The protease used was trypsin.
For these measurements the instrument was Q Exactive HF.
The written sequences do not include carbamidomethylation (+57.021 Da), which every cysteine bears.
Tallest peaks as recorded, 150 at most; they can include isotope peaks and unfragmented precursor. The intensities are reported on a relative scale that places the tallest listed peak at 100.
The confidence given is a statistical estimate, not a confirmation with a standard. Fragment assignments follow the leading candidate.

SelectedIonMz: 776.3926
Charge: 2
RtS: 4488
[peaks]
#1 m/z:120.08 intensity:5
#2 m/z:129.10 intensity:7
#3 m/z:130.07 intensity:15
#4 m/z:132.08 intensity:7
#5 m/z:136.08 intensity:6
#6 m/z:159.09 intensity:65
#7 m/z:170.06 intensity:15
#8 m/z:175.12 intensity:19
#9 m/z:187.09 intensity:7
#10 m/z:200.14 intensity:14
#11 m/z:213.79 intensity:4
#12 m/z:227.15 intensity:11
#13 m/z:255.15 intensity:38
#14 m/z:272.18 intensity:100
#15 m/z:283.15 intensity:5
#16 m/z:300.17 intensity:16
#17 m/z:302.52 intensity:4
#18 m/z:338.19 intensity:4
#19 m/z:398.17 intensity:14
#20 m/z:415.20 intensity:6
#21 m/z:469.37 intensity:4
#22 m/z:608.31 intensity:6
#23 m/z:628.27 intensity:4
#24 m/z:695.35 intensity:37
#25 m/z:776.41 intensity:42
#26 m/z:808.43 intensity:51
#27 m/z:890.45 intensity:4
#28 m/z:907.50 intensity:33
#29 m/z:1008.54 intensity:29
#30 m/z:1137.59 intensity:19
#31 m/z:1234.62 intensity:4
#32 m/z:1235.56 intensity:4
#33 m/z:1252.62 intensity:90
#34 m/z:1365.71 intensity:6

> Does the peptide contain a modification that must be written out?
No, there is none to report.

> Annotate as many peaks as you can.
175.12 y1, 338.19 y2, 608.31 y5, 695.35 y6, 808.43 y7, 907.50 y8, 1008.54 y9, 1137.59 y10, 1252.62 y11, 1365.71 y12, 300.17 b2, 415.20 b3, 1234.62 y11-H2O, 272.18 a2, 136.08 immonium Y, 159.09 immonium W

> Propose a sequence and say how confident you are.
WIDETVLSNGVYR
Estimated confidence: secure
Other contenders: none in contention

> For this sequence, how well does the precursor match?
Since the calculated m/z is 776.3937, the error works out to -1.5 ppm.

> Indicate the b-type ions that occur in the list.
b2 and b3.

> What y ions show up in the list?
y1, y2, y5, y6, y7, y8, y9, y10, y11 and y12.

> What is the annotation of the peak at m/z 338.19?
m/z 338.19, ion y2, the last 2 residues (YR), charge 1+.